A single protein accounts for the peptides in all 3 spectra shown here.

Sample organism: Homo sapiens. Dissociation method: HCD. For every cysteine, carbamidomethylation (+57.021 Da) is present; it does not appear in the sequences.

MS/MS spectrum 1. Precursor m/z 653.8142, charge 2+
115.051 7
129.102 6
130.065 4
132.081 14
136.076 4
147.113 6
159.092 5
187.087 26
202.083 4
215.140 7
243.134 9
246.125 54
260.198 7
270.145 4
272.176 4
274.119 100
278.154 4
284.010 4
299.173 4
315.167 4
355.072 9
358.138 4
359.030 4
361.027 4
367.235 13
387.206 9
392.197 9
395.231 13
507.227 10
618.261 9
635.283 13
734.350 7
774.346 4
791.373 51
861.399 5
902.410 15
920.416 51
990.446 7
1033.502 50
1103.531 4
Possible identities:
1. SWIEGVQDNMK 99%
Peak assignments: 147.113: y1+, 278.154: y2+, 392.197: y3+, 507.227: y4+, 635.283: y5+, 734.350: y6+, 791.373: y7+, 920.416: y8+, 1033.502: y9+, 274.119: b2+, 387.206: b3+, 129.102: y1-H2O+, 618.261: y5-NH3+, 774.346: y7-NH3+, 902.410: y8-H2O+, 246.125: a2+, 215.140: internal-IE-CO, 243.134: internal-IE, 358.138: internal-QDN, 159.092: immonium W

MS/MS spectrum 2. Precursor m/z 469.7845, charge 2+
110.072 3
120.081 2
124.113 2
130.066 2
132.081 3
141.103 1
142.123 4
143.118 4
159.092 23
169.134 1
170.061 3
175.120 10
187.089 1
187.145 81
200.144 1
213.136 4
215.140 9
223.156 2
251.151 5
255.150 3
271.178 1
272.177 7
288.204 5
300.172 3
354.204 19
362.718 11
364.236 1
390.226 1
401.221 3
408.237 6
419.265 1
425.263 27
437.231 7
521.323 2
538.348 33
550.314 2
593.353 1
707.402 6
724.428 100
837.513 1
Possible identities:
1. TIWLHIR 99%
Peak assignments: 175.120: y1+, 288.204: y2+, 425.263: y3+, 538.348: y4+, 724.428: y5+, 362.718: y5++, 837.513: y6+, 215.140: b2+, 401.221: b3+, 271.178: y2-NH3+, 408.237: y3-NH3+, 521.323: y4-NH3+, 707.402: y5-NH3+, 354.204: y5-NH3++, 187.145: a2+, 223.156: internal-LH-CO, 251.151: internal-LH, 272.177: internal-IW-CO, 300.172: internal-IW, 364.236: internal-LHI, 437.231: internal-WLH, 550.314: internal-IWLH, 110.072: immonium H, 159.092: immonium W

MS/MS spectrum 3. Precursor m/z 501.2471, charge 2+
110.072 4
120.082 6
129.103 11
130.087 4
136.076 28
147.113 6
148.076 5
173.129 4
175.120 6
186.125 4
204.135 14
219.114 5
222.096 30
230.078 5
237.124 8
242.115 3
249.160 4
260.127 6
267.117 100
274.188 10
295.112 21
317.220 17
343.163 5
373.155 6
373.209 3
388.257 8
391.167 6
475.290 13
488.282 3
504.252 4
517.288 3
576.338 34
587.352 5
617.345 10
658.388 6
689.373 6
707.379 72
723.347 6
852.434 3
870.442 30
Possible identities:
1. MYMTSALGK 99%
Peak assignments: 147.113: y1+, 204.135: y2+, 317.220: y3+, 388.257: y4+, 475.290: y5+, 576.338: y6+, 707.379: y7+, 870.442: y8+, 295.112: b2+, 129.103: y1-H2O+, 130.087: y1-NH3+, 186.125: y2-H2O+, 689.373: y7-H2O+, 852.434: y8-H2O+, 267.117: a2+, 242.115: internal-TSA-H2O, 260.127: internal-TSA, 373.209: internal-TSAL, 391.167: internal-MTSA, 136.076: immonium Y

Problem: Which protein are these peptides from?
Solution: NADPH oxidase 5 (NOX5, Q96PH1).

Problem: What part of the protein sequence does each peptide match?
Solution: TIWLHIR (503-509), SWIEGVQDNMK (620-630), MYMTSALGK (674-682).

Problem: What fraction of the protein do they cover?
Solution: 27/765 residues (4%).